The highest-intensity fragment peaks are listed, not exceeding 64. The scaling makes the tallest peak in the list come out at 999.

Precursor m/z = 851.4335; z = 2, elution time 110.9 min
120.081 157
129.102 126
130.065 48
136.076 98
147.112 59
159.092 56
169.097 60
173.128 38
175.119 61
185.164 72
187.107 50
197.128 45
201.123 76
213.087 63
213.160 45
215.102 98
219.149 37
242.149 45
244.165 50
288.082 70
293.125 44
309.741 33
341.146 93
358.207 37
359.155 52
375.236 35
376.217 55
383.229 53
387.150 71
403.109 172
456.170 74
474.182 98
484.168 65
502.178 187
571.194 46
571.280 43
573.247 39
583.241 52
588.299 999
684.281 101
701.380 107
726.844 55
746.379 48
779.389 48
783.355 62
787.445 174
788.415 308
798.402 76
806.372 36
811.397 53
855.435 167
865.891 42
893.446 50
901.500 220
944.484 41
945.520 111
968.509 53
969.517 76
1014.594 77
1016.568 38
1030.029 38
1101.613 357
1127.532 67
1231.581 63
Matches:
1) VDGDDVSLLSIPDQTK | high
Modified residues: none; Molecular formula: C72H120N18O29; Precursor error: +3.3 ppm; Intensity explained: 59%; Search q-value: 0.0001; Stretches of unproven order: V1-D2, G3-D4, P12-D13, Q14-T15
Annotation: y1-H2O at 129.102; y1 at 147.112; int. SL-CO at 173.128; a2 at 187.107; int. SL at 201.123; int. PD at 213.087; b2 at 215.102; int. DGD at 288.082; int. PDQ at 341.146; y3-H2O at 358.207; a4 at 359.155; y3 at 376.217; b4 at 387.150; int. DGDD at 403.109; a5 at 474.182; b5-H2O at 484.168; b5 at 502.178; b6-H2O at 583.241; y5 at 588.299; y6 at 701.380; b8-H2O at 783.355; y7 at 788.415; y8 at 901.500; y9 at 1014.594; y10 at 1101.613

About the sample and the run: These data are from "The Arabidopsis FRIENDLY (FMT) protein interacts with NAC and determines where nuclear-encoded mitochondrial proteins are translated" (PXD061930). The sample was sourced from Arabidopsis thaliana. Sample details: material: seedlings; time: 8 days growth, 6 h biotin labelling; medium: liquid medium; extract: streptavidin-purified biotinylated proteins, on-bead trypsin digest. Proteolysis: trypsin. The measurements were made on Q Exactive Plus.